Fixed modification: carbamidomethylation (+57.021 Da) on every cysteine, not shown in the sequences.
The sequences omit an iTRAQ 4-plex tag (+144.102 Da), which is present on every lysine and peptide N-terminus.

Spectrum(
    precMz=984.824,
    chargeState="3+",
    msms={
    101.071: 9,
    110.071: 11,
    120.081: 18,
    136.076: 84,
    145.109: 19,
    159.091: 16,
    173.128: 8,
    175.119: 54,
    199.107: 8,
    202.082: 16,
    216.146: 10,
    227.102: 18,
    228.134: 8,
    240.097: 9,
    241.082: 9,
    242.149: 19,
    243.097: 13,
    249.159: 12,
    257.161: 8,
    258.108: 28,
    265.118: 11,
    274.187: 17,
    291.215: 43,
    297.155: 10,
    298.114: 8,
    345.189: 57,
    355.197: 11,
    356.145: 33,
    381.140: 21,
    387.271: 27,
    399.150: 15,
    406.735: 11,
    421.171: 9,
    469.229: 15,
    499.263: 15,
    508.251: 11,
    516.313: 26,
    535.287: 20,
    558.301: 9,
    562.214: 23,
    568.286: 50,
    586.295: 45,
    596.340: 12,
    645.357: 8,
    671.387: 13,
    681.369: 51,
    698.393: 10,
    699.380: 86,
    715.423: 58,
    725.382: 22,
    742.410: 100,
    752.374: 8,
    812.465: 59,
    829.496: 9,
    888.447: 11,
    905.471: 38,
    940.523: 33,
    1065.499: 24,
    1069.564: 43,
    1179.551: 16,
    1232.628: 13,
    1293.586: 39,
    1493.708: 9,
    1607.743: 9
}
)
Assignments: 175.119 y1 +R, 274.187 y2 +V, 387.271 y3 +I, 516.313 y4 +E, 645.357 y5 +E, 742.410 y6 +P, 905.471 y7 +Y, 1065.499 y8 +C, 1179.551 y9 +N, 1293.586 y10 +N, 1493.708 y12 +SI, 1607.743 y13 +N, 216.146 b1 +A, 345.189 b2 +E, 499.263 b4 +PG, 586.295 b5 +S, 699.380 b6 +L, 812.465 b7 +L, 940.523 b8 +Q, 1069.564 b9 +E, 1232.628 b10 +Y, 257.161 y2-17, 725.382 y6-17, 888.447 y7-17, 568.286 b5-18, 681.369 b6-18, 558.301 a5, 671.387 a6, 199.107 int. EP-28, 202.082 int. NS, 227.102 int. EP, 228.134 int. IN, 240.097 int. QE-18, 242.149 int. LQ, 258.108 int. QE, 355.197 int. PGSL, 356.145 int. PEE, 421.171 int. QEY, 469.229 int. PEEI, 596.340 int. PGSLLQ, 101.071 Q immonium, 136.076 Y immonium, 145.109 whole tag
Proposed sequence: AEPGSLLQEYINSINNCYPEEIVR, probability 0.99
PTMs: only the fixed ones | Molecular formula: C126[13C]3H202N33[15N]O43S | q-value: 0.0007 | Protein: Sperm-associated antigen 6 (Spag6, Q9JLI7) | Location: 464-487 | Organism: Mus musculus | Residues the ladder does not order: P3-G4, S13-I14

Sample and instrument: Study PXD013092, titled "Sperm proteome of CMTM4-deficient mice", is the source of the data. This sample is of Mus musculus origin. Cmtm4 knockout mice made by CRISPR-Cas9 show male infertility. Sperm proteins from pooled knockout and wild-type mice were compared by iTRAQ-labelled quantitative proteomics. The sample: material: sperm; itraq mix: Cmtm4 knockout and wild type. Digestion was done with trypsin. Spectra were acquired on Q Exactive.